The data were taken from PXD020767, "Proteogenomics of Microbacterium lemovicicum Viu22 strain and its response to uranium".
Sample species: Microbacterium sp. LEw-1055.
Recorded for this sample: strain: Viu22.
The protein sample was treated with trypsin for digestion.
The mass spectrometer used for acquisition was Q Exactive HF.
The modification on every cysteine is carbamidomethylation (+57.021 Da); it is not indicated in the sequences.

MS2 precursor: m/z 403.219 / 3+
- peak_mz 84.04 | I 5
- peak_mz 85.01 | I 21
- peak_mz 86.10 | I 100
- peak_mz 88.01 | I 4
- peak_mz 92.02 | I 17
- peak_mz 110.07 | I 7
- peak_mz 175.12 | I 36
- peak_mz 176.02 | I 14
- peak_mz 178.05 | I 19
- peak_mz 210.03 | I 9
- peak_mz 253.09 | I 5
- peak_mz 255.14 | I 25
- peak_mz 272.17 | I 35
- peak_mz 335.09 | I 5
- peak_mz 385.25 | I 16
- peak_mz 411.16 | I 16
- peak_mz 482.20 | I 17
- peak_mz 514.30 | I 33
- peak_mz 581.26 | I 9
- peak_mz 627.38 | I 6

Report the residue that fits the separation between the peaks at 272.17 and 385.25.
The difference is 113.08, which corresponds to leucine or isoleucine (L/I), residue mass 113.08.

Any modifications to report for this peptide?
No modifications to list.

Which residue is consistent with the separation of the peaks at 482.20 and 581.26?
A residue mass of 99.07, that of valine (V), matches the observed gap of 99.06.

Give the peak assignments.
175.12 = y1 +R; 272.17 = y2 +P; 385.25 = y3 +I; 514.30 = y4 +E; 627.38 = y5 +I; 411.16 = b4; 482.20 = b5 +A; 581.26 = b6 +V; 255.14 = y2-NH3; 253.09 = int. HD; 84.04 = imm E-H2O; 86.10 = imm L/I; 110.07 = imm H

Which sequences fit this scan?
ASHDAVIEIPR
Certainty: high

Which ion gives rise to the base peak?
Identity of m/z 86.10: imm L/I - the immonium ion of leucine or isoleucine.

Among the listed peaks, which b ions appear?
b4, b5 and b6.

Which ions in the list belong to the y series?
y1, y2, y3, y4 and y5.

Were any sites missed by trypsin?
No missed cleavages.